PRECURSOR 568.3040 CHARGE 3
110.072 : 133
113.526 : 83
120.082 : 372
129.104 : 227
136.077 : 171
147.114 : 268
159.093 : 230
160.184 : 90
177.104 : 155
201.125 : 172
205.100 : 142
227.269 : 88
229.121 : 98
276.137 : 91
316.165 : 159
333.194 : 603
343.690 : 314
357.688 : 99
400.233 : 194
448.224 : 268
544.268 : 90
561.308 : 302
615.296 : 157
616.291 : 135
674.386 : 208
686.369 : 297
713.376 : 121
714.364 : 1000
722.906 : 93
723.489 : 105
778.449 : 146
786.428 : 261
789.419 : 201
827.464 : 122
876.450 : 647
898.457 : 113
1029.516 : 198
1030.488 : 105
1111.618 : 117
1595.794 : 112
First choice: [Carbamidomethyl]-NRTERLSDLLDWK
Reliability: 0.70
Not ruled out: something unlisted [0.30]
Precursor neutral mass: 1701.890 Da
Peaks accounted for:
129.10: y1-H2O
147.11: y1
159.09: imm W
201.13: int. LS
229.12: int. DL
316.17: y2-NH3
333.19: y2
357.69: b5 2+
448.22: y3
561.31: y4
674.39: y5
686.37: a5
714.36: b5
789.42: y6
876.45: y7
1029.52: b8

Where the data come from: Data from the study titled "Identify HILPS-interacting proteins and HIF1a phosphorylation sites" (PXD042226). The sample under study is from Homo sapiens. Sample conditions: material: RNA pull-down eluate; treatment: bait: biotinylated sense HILPS RNA. The sample was digested using trypsin. The instrument in this experiment was Q Exactive; ions were fragmented by HCD.